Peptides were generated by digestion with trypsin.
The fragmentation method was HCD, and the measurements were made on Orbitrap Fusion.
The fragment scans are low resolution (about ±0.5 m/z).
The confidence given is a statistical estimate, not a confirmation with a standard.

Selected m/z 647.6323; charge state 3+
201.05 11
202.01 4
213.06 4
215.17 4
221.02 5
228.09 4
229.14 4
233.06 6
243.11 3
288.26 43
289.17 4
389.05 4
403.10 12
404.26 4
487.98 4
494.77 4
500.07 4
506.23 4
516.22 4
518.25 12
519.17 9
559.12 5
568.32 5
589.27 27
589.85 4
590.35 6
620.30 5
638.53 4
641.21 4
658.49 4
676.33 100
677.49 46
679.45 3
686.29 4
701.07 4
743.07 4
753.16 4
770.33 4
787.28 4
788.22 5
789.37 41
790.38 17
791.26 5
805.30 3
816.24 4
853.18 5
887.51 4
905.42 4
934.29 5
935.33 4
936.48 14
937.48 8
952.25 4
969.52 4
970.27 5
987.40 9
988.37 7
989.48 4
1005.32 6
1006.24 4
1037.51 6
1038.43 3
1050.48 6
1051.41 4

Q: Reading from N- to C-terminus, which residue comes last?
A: Arginine, R.

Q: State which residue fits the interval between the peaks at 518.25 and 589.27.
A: The spacing of 71.02 matches alanine (A), whose residue mass is 71.04.

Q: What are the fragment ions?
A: 201.05 b2; 288.26 y2; 403.10 y3; 404.26 y3 M+1; 516.22 b5; 518.25 y4; 589.27 y5; 676.33 y6; 677.49 y6 M+1; 789.37 y7; 790.38 y7 M+1; 936.48 y8; 937.48 y8 M+1; 987.40 b10-H2O; 1005.32 b10; 1006.24 b10 M+1; 1037.51 y9; 1038.43 y9 M+1

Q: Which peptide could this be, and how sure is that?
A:
1. SISNNSDGETFISADDLR | 0.99

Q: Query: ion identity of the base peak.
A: At m/z 676.33 the ion is y6, which denotes the last 6 residues (SADDLR), charge 1+.